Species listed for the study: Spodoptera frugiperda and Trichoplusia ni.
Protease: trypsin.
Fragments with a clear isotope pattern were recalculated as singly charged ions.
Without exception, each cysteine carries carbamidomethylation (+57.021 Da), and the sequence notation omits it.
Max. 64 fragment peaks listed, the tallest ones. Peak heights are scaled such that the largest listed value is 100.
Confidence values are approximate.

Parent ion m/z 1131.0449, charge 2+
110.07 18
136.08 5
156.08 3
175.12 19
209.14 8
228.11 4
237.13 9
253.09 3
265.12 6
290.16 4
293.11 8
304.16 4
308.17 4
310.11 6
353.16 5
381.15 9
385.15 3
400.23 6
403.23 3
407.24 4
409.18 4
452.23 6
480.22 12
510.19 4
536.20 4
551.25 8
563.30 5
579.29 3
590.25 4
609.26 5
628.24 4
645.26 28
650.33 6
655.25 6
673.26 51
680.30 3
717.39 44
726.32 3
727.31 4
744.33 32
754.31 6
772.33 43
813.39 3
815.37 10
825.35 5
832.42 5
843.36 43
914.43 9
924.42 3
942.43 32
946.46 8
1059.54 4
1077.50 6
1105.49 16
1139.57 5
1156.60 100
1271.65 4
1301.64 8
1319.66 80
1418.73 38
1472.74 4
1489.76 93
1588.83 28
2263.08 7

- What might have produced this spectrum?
  YEAGDHVAVYPINDSNLVER 99%

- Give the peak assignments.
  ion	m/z
y1	175.12
y2	304.16
y3	403.23
y6	717.39
y7	832.42
y8	946.46
y9	1059.54
y10	1156.60
y11	1319.66
y12	1418.73
y13	1489.76
y14	1588.83
b2	293.11
b5	536.20
b6	673.26
b7	772.33
b8	843.36
b9	942.43
b10	1105.49
y10-NH3	1139.57
y11-H2O	1301.64
y13-NH3	1472.74
b6-H2O	655.25
b8-H2O	825.35
b9-H2O	924.42
a2	265.12
a6	645.26
a7	744.33
a8	815.37
a9	914.43
a10	1077.50
int HV-CO	209.14
int HV	237.13
int DH	253.09
int HVA	308.17
int GDH	310.11
int AGDH	381.15
int HVAV	407.24
int GDHV	409.18
H immonium	110.07
Y immonium	136.08